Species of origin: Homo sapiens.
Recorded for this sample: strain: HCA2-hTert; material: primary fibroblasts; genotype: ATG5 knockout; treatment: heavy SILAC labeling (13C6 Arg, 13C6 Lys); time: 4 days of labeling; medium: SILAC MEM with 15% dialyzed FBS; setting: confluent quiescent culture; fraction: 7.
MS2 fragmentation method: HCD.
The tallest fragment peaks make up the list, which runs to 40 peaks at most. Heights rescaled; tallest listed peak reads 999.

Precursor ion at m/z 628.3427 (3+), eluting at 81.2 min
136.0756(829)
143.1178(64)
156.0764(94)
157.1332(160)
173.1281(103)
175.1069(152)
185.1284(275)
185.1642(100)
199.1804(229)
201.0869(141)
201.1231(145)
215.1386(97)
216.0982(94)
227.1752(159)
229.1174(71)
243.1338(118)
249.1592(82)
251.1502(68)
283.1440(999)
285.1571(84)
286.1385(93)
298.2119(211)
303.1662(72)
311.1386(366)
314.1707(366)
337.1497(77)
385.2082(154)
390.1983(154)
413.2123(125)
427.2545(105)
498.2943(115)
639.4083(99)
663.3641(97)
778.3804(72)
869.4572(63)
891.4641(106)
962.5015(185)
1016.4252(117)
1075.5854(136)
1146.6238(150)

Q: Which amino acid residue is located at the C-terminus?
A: Residue: glycine (G).

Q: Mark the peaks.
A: 413.2123 is y4, 778.3804 is y7 +DHL, 891.4641 is y8 +L, 962.5015 is y9 +A, 1075.5854 is y10 +L, 1146.6238 is y11 +A, 311.1386 is b2 +FY, 283.1440 is a2, 157.1332 is int(LA-CO), 173.1281 is int(SL-CO), 185.1284 is int(LA), 201.0869 is int(AE), 201.1231 is int(SL), 215.1386 is int(EL-CO), 229.1174 is int(LD), 243.1338 is int(EL), 251.1502 is int(HL), 298.2119 is int(LAL), 314.1707 is int(LAE), 385.2082 is int(AELA), 427.2545 is int(LAEL), 136.0756 is imm. Y

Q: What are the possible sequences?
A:
- FYLAELALALDHLHSLG (confidence 99%)

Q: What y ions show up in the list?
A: y4, y7, y8, y9, y10 and y11.

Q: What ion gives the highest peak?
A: m/z: 283.1440 | Ion: a2 | Description: the first 2 residues (FY), charge 1+, minus CO